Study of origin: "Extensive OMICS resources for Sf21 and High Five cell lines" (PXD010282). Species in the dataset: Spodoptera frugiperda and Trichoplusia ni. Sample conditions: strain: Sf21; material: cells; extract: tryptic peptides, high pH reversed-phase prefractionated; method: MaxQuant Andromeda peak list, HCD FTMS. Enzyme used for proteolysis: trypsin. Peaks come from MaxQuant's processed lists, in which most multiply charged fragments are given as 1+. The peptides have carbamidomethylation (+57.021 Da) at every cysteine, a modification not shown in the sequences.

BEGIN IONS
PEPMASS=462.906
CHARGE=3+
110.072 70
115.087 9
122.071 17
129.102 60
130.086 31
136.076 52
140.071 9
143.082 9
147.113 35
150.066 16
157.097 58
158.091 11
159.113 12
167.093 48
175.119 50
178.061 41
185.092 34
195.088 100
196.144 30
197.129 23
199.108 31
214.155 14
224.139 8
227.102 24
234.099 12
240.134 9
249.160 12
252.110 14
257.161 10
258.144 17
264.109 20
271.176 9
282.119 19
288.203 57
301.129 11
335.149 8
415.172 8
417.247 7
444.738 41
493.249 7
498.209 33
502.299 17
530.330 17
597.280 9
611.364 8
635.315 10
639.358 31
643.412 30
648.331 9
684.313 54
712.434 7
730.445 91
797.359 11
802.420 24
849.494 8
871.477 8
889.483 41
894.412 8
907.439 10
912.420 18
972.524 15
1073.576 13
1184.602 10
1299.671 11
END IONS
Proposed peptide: SPETGLYHNLQK
Confidence: 0.99
PTMs: none | Elemental formula: C61H95N17O20 | Calculated mass: 1385.6939 Da | Matched intensity: 33% | Neutral mass: 1385.696 Da | Order not fixed by the main ion series: G5-L6, N9-Q11
Fragment assignments:
110.072	imm H
129.102	y1-H2O
130.086	y1-NH3
136.076	imm Y
147.113	y1
157.097	a2
185.092	b2
257.161	y2-H2O
258.144	y2-NH3
415.172	internal YHN
493.249	internal HNLQ
502.299	y4
639.358	y5
802.420	y6
972.524	y8
1073.576	y9
1184.602	y10-H2O
1299.671	y11